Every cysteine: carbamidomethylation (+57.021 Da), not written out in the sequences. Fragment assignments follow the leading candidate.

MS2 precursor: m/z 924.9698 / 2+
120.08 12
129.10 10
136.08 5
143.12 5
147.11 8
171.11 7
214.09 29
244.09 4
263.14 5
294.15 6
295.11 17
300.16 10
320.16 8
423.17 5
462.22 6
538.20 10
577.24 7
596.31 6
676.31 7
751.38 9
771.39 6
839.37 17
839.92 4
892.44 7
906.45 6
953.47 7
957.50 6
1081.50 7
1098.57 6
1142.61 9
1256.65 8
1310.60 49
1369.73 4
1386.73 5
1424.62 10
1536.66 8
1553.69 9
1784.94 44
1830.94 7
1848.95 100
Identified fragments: {"147.11": "y1 +K", "294.15": "y2 +M(+15.99)", "751.38": "y6", "839.92": "y14++", "171.11": "b2 +AV", "300.16": "b3 +E", "771.39": "b7", "1098.57": "b10 +DIV", "1369.73": "b13 +GLT", "129.10": "y1-H2O", "462.22": "y3-H2O", "1386.73": "y12-CH4SO", "143.12": "a2", "1848.95": "prec"}
Best match: AVEVDKEDIVGLTWM(+15.99)K (confidence 90%)
Modifications: oxidation on M15 | Elemental formula: C82H133N19O27S | Observed mass: 1847.925 Da | Residues the ladder does not order: A1-V2, V4-E7, D8-V10, G11-T13

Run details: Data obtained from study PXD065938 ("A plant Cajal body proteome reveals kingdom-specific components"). Sample from Nicotiana benthamiana. The study isolates plant Cajal bodies from Nicotiana benthamiana leaves by fluorescence-activated nuclei and particle sorting of coilin-GFP-labelled particles and profiles them by label-free proteomics against nuclear input and negative-control samples. TurboID proximity labelling with Cajal body proteins as baits, against free TurboID, complements the isolated proteome. The deposited runs are search-engine peak list partitions, each pooling spectra from all samples of one experiment. Cleaved with trypsin. Fragment peaks have been charge-reduced to 1+ wherever their charge could be determined.